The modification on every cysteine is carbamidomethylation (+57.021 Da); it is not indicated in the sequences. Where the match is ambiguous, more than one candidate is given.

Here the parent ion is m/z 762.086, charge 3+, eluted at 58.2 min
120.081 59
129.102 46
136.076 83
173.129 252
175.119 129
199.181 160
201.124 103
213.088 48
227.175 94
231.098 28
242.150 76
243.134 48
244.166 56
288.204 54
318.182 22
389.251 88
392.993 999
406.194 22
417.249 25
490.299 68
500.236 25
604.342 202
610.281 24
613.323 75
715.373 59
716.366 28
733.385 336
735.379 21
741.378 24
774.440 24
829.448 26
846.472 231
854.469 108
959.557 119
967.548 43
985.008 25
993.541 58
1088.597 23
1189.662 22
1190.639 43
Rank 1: ILGEAELQLQTELLENTTIR (prob. 0.99)
Modified residues: none | Theoretical neutral mass: 2283.2322 Da | Intensity explained: 51% | Backbone bonds with an ion: 13 of 19 | Taxon: Homo sapiens | Order taken from the database: G3-E6, L7-Q8, Q10-T11
Marked peaks: [(175.119, "y1"), (199.181, "a2"), (213.088, "int TE-H2O"), (227.175, "b2"), (231.098, "int TE"), (242.150, "int LQ"), (243.134, "int EL"), (288.204, "y2"), (389.251, "y3"), (490.299, "y4"), (604.342, "y5"), (613.323, "b6"), (715.373, "y6-H2O"), (716.366, "y6-NH3"), (733.385, "y6"), (829.448, "y7-NH3"), (846.472, "y7"), (854.469, "b8"), (959.557, "y8"), (967.548, "b9"), (1088.597, "y9")]

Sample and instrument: Sample species: Homo sapiens. The enzyme used for digestion was trypsin. Precursors were fragmented using HCD.